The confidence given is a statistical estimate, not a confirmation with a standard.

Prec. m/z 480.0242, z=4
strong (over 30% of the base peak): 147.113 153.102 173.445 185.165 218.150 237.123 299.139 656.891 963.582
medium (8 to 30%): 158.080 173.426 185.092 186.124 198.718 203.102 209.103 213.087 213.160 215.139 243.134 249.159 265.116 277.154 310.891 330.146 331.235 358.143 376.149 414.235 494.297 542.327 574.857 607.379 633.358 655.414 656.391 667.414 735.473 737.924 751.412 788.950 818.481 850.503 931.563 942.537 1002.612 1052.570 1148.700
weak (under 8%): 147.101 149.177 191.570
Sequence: VIETYYGKLDKLYIAK
Match confidence: 99%
Competing matches: n/a
Modifications: none; Precursor mass error: +0.9 ppm; Intensity explained: 41%; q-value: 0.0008; Species: Clostridioides difficile; Neutral mass: 1916.068 Da; Stretches of unproven order: V1-I2, E3-T4, G7-K8
Peaks accounted for: 147.113 (y1), 185.165 (a2), 213.160 (b2), 218.150 (y2), 331.235 (y3), 414.235 (int. GKLD), 494.297 (y4), 574.857 (y10 2+), 607.379 (y5), 656.391 (y11 2+), 656.891 (y11 2+ isotope), 735.473 (y6), 737.924 (y12 2+), 850.503 (y7), 963.582 (y8), 1148.700 (y10)

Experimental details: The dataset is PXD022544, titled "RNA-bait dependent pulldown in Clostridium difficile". The sample material stems from Clostridioides difficile 630. Sample details: strain: 630; material: cell lysate; extract: RNA-bait pull-down eluate (streptavidin beads). The sample was digested using trypsin. The instrument was Orbitrap Fusion, and the fragmentation method was HCD.